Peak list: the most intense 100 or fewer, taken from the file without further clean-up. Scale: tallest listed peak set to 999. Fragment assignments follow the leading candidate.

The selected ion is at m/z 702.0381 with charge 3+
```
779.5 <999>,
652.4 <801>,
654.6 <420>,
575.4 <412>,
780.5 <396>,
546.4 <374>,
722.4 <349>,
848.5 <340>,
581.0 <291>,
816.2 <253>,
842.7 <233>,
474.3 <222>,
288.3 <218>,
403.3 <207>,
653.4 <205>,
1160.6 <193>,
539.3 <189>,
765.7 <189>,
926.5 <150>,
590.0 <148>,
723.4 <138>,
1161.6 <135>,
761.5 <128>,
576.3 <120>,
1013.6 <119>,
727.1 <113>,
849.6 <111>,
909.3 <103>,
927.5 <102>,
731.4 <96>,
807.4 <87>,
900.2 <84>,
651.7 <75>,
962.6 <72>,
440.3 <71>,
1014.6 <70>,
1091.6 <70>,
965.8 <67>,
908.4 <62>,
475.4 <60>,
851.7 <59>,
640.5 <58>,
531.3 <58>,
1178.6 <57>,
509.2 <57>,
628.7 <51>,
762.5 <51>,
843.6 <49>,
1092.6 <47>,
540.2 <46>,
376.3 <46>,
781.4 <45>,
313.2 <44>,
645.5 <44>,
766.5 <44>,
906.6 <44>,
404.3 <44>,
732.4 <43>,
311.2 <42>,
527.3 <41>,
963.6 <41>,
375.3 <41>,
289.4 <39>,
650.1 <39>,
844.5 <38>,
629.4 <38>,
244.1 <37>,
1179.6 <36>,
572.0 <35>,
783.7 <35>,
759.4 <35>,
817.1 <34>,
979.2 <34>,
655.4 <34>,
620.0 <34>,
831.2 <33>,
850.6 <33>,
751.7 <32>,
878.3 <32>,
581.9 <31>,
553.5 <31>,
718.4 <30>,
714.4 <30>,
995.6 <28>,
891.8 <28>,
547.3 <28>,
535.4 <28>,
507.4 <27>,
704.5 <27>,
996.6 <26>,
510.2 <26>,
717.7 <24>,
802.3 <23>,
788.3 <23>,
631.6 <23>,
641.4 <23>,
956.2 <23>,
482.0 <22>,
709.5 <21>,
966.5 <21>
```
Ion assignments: 288.3 y2 +LR, 403.3 y3 +D, 474.3 y4 +A, 575.4 y5 +T, 722.4 y6 +F, 779.5 y7 +G, 926.5 y8 +F, 1013.6 y9 +S, 727.1 y13(2+), 376.3 b1 +[iTRAQ8plex]-A, 539.3 b2 +Y, 652.4 b3 +L, 848.5 b5 +PV, 962.6 b6 +N, 1091.6 b7 +E, 546.4 b7(2+), 1178.6 b8 +S, 590.0 b8(2+), 765.7 b11(2+) +FGF, 816.2 b12(2+) +T, 909.3 b14(2+) +AD, 761.5 y7-H2O, 731.4 b4-H2O, 1160.6 b8-H2O, 581.0 b8-H2O(2+), 654.6 b9-H2O(2+), 842.7 b13-H2O(2+), 900.2 b14-H2O(2+), 404.3 y3 isotope, 475.4 y4 isotope, 540.2 b2 isotope, 576.3 y5 isotope, 653.4 b3 isotope, 723.4 y6 isotope, 732.4 b4-H2O isotope, 780.5 y7 isotope, 849.6 b5 isotope, 927.5 y8 isotope, 963.6 b6 isotope, 1014.6 y9 isotope, 1092.6 b7 isotope, 1161.6 b8-H2O isotope, 1179.6 b8 isotope
Rank 1: [iTRAQ8plex]-AYLPVNESFGFTADLR
Probability correct: 99%
Other contenders: -
PTMs: an iTRAQ 8-plex tag on the N-terminus; Precursor error: -0.9 ppm; Bonds covered: 13 of 15; Neutral mass: 2103.092 Da; Order taken from the database: P4-V5, L15-R16

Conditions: The biological source of the sample is Rattus rattus. Recorded for this sample: material: INS-1E insulinoma cells; strain: INS-1E. Protease for the digest: trypsin. The peptide ions were fragmented by CID; the mass spectrometer was LTQ Orbitrap Velos. Fragment m/z values are accurate only to about 0.5.